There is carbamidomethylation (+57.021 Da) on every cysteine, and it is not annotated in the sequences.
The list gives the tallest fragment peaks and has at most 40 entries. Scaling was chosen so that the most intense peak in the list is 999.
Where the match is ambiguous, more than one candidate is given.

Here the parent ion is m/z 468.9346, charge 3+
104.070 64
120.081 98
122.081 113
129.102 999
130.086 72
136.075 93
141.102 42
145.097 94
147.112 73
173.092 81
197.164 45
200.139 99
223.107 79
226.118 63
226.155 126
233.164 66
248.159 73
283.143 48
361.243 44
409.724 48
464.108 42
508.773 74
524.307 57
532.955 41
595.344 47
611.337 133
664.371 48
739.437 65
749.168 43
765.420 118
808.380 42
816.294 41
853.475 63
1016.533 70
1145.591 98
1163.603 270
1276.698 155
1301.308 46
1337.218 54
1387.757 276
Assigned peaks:
ion	m/z
y1	147.11
y2	248.16
y3	361.24
y4	524.31
y5	611.34
y6	739.44
y7	853.48
y8	1016.53
y8^2	508.77
y9	1163.60
y10	1276.70
y1-H2O	129.10
y1-NH3	130.09
y9-H2O	1145.59
immonium F	120.08
immonium Y	136.08
Ranking: {"KIFYNKSYLTK": 0.99}
Mods: none | Elemental formula: C68H105N15O17 | Calculated mass: 1403.7813 Da | Mass error: +0.5 ppm | Intensity explained: 58% | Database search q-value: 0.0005 | Measured neutral mass: 1403.782 Da | Order not shown by the fragments: none

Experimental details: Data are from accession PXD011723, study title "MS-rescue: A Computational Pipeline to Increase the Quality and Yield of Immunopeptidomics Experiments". Organism(s): Homo sapiens. The experiment did not involve protease digestion of the sample. Data were collected on Orbitrap Fusion Lumos.